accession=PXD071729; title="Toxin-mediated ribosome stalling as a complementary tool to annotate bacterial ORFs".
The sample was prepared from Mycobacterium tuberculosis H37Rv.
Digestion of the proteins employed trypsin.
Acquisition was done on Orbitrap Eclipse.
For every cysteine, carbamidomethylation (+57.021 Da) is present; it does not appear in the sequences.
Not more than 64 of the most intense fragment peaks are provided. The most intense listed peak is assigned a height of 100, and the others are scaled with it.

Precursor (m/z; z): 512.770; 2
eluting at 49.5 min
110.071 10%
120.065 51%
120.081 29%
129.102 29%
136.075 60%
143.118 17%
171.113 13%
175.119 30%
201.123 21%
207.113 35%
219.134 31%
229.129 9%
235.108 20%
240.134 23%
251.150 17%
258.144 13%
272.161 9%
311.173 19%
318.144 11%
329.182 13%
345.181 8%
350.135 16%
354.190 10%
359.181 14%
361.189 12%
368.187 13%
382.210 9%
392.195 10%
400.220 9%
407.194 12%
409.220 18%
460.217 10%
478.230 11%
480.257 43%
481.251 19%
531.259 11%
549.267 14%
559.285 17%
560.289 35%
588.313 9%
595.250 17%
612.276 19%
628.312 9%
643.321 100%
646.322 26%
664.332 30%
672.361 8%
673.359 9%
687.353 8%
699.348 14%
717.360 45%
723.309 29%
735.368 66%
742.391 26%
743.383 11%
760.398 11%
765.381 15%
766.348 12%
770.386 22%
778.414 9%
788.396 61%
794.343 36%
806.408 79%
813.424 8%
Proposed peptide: EKSTFAAAVT - confident
Modifications: none
Formula: C45H73N11O16
Backbone bonds with an ion: 6 of 9
From protein: Probable acyl-CoA dehydrogenase FadE2 (fadE2, P96831)
Species: Mycobacterium tuberculosis
Neutral mass: 1023.525 Da
Residues whose order the peaks leave open: E1-K2, T4-A6
Fragment matches: y1 = 120.07; y2 = 219.13; b2 = 258.14; b3 = 345.18; b6 = 664.33; b7 = 735.37; b7 2+ = 368.19; b8 = 806.41; y2-H2O = 201.12; y3-H2O = 272.16; b2-H2O = 240.13; b6-H2O = 646.32; b7-H2O = 717.36; b7-H2O 2+ = 359.18; b8-H2O = 788.40; a8 = 778.41; internal-FAAA = 361.19; internal-STFA = 407.19; imm. F = 120.08